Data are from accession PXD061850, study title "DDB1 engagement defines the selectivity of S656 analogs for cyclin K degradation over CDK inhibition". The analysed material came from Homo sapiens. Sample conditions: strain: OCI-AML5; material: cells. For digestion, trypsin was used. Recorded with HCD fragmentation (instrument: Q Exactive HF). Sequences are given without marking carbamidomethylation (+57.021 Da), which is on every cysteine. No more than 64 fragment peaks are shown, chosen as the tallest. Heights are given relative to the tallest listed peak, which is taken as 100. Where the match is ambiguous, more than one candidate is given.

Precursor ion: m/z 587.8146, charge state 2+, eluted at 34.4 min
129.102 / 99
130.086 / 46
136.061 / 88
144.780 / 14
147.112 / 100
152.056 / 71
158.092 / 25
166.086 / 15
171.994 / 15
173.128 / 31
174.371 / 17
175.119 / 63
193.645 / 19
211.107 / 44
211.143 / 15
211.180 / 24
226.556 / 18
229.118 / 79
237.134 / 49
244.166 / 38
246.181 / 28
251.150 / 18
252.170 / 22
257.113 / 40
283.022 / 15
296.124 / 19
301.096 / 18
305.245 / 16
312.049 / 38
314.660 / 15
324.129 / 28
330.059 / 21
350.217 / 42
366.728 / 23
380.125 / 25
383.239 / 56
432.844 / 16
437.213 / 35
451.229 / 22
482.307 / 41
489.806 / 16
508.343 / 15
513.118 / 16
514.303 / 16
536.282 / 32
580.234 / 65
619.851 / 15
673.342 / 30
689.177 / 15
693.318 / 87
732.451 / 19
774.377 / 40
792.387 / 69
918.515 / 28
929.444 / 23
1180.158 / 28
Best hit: [+26.0157]-ETGEHLVHVK
Confidence in the match: 80%
Competing matches: other (20%)
Annotated peaks: 129.10 -> y1-H2O+; 130.09 -> y1-NH3+; 147.11 -> y1+; 229.12 -> a2+; 246.18 -> y2+; 257.11 -> b2+; 296.12 -> b3-H2O+; 324.13 -> int GEH; 350.22 -> int HLV; 366.73 -> y6++; 383.24 -> y3+; 437.21 -> int GEHL; 482.31 -> y4+; 580.23 -> b5+; 693.32 -> b6+; 732.45 -> y6+; 774.38 -> b7-H2O+; 792.39 -> b7+; 918.52 -> y8+; 929.44 -> b8+